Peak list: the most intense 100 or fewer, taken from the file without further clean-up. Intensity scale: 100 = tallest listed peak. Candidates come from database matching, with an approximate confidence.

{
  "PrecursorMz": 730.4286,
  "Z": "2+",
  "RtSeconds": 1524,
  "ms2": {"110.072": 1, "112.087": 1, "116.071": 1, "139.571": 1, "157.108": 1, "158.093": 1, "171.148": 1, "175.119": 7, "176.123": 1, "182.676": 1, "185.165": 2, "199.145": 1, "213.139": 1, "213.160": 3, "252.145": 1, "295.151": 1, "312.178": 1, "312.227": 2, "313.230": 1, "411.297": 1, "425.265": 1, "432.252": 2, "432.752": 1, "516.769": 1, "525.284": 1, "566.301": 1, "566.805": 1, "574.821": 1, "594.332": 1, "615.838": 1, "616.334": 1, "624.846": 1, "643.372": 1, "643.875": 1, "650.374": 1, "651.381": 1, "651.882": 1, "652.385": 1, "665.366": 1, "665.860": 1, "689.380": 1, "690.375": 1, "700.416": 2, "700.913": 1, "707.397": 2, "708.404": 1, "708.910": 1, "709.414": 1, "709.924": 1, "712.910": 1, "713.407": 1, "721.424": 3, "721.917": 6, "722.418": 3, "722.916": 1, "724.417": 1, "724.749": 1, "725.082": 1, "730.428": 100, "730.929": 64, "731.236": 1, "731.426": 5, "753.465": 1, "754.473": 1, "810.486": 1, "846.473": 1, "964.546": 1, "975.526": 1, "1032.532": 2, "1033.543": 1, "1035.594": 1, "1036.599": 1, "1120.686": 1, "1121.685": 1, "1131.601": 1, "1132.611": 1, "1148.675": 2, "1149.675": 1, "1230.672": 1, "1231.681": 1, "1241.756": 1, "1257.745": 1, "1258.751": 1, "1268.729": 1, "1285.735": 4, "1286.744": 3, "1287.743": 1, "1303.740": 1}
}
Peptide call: LVVVGERGPGALHR [firm, 99%]
Modifications: none; Formula: C64H110N22O17; Theoretical neutral mass: 1458.8419 Da; Error: +0.5 ppm; Backbone bonds with an ion: 9 of 13; Source protein: Stress-inducible protein putative adenine nucleotide-binding domain (FRAAL4243, Q0RHY8); Residues: 101-114
Peak identities: 110.072: imm H; 112.087: imm R-NH3; 157.108: y1-H2O; 158.093: y1-NH3; 171.148: int(VV-CO); 175.119: y1; 176.123: y1 isotope; 185.165: a2; 199.145: int(VV); 213.160: b2; 295.151: y2-NH3; 312.178: y2; 312.227: b3; 313.230: b3 isotope; 411.297: b4; 425.265: y3; 432.252: y8 2+; 432.752: y8 2+ isotope; 516.769: y10-NH3 2+; 525.284: y10 2+; 566.301: y11-NH3 2+; 566.805: y11-NH3 2+ isotope; 574.821: y11 2+; 615.838: y12-NH3 2+; 616.334: y12-NH3 2+ isotope; 643.372: b13 2+; 643.875: b13 2+ isotope; 650.374: y6; 651.381: y6 isotope; 665.366: y13-NH3 2+; 690.375: y7-NH3; 707.397: y7; 708.404: y7 isotope; 709.414: y7 2nd isotope; 721.424: precursor-H2O 2+; 721.917: precursor-NH3 2+; 722.418: precursor-NH3 2+ isotope; 722.916: precursor-NH3 2+ 2nd isotope; 730.428: precursor 2+; 730.929: precursor 2+ isotope; 731.426: precursor 2+ 2nd isotope; 753.465: b7; 754.473: b7 isotope; 810.486: b8; 846.473: y8-NH3; 1032.532: y10-NH3; 1033.543: y10-NH3 isotope; 1035.594: b11; 1036.599: b11 isotope; 1120.686: a12; 1121.685: a12 isotope; 1131.601: y11-NH3; 1132.611: y11-NH3 isotope; 1148.675: b12; 1149.675: b12 isotope; 1230.672: y12-NH3; 1231.681: y12-NH3 isotope; 1257.745: a13; 1258.751: a13 isotope; 1285.735: b13; 1286.744: b13 isotope; 1287.743: b13 2nd isotope

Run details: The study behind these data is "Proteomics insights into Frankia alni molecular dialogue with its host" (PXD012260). Sample origin: Frankia alni ACN14a. Recorded for this sample: strain: ACN14a. The protease used was trypsin. The peptides were measured on Q Exactive.